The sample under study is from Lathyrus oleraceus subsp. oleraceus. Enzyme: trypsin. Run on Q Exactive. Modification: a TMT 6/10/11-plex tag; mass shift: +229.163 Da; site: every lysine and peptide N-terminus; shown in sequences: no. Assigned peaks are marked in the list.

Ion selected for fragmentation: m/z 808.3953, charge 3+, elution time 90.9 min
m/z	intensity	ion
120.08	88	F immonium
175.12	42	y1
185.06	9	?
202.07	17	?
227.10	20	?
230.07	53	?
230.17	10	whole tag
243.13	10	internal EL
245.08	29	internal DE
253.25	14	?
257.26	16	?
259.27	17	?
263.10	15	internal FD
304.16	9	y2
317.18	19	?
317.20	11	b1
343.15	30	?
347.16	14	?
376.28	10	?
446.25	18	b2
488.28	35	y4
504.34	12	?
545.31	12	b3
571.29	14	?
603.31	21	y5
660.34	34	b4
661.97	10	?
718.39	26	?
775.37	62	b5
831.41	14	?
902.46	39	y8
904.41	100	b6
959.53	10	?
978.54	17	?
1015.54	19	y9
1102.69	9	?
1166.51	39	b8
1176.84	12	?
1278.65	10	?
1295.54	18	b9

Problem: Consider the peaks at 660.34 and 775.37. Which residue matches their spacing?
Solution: A difference of 115.03 is observed; it matches aspartate (D), residue mass 115.03.

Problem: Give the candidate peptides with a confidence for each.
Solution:
#1 SEVDDEFDELLALDDALER (near certain)